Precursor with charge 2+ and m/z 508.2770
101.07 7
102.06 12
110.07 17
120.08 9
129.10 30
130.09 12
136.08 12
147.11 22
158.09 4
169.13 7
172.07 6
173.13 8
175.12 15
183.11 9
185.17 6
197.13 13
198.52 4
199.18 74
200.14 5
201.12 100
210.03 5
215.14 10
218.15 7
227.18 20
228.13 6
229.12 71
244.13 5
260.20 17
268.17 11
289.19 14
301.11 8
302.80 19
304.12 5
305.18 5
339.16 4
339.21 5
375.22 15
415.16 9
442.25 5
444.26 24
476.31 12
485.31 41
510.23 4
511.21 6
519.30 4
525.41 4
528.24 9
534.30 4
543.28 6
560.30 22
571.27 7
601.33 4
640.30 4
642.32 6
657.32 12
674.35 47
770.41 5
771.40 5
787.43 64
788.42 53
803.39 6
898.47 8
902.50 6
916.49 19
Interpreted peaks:
Imm-Q	101.07
Imm-E	102.06
y1-H2O	129.10
y1-NH3	130.09
y1	147.11
internal NG	172.07
internal IN-CO	200.14
a2	201.12
internal IN	228.13
b2	229.12
y2	260.20
internal GQD	301.11
y3	375.22
internal NGQD	415.16
y5-NH3	543.28
y5	560.30
y6-NH3	657.32
y6	674.35
y7-NH3	770.41
y7	787.43
y8-H2O	898.47
y8	916.49
Best match: VEINGQDLK (99%)
Chemical formula: C43H74N12O16
Theoretical neutral mass: 1014.5346 Da
Precursor error: +4.8 ppm
Precursor neutral mass: 1014.539 Da
Residues whose order the peaks leave open: G5-Q6

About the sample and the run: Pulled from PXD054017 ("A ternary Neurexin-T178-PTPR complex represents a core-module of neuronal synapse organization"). Species in the dataset: Mus musculus and Rattus norvegicus. Peptides were generated by digestion with trypsin. Fragmentation = HCD.